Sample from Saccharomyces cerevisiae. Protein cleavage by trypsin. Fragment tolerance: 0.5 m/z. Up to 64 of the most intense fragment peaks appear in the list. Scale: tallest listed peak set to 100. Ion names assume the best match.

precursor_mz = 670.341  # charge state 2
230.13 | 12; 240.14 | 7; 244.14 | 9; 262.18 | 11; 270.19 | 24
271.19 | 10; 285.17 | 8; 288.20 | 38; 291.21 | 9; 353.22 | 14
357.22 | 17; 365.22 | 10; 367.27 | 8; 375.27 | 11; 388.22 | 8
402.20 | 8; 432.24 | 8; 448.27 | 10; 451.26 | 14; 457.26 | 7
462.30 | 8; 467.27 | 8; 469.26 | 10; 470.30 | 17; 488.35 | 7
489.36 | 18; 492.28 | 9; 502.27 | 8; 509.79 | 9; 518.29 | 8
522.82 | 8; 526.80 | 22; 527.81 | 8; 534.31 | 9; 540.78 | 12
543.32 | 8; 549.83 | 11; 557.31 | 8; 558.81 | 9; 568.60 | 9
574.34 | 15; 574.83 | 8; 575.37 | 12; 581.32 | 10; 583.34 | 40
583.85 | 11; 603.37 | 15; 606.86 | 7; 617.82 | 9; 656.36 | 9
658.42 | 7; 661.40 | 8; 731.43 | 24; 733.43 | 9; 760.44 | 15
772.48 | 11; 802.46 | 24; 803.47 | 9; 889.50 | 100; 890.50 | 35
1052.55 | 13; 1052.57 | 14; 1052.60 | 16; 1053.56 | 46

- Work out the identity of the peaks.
  y2-H2O	244.14
y2	262.18
b3-H2O	270.19
b3	288.20
y3-H2O or y6-H2O^2	357.22
y3	375.27
b4	451.26
y4-H2O	470.30
y4	488.35
y9^2	526.80
a6	581.32
y10^2	583.34
y5	603.37
parent-H2O^2	661.40
y6	731.43
y7	802.46
y7+i	803.47
y8	889.50
y8+i	890.50
y9	1052.60

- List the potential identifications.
  SSLYSAQDLLDK
Certainty: very high
Competing matches: none

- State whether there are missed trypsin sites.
  No site was missed.

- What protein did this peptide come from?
  Protein MLP2 (MLP2, P40457), residues 1037 to 1048.

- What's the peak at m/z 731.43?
  Identity of m/z 731.43: y6 - the last 6 residues (QDLLDK), charge 1+.

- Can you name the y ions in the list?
  y2, y3, y4, y5, y6, y7, y8, y9 and y10.